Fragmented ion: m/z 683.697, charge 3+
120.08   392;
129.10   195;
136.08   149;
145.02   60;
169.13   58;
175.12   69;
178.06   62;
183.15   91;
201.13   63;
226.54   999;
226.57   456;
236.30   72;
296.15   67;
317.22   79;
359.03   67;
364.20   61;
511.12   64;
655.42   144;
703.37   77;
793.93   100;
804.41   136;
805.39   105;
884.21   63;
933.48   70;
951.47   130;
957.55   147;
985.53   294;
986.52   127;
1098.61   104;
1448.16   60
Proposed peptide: KTLDLVDAEIFTADEAVAK - 90%
Modified residues: none
Chemical formula: C91H149N21O32
Backbone bonds with an ion: 5 of 18
Observed mass: 2048.069 Da
Stretches of unproven order: K1-E9, A13-A16, V17-K19
Labelled peaks: [(317.22, "y3"), (703.37, "y7"), (804.41, "y8"), (951.47, "y9"), (985.53, "b9"), (1098.61, "b10"), (129.10, "y1-H2O"), (201.13, "y2-NH3"), (120.08, "imm F")]

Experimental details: The material is from Fomitopsis pinicola. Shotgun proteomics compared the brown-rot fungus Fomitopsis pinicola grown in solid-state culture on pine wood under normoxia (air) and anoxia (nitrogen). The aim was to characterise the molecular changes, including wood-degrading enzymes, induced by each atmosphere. Digest: trypsin. The measurements were made on Orbitrap Exploris 480.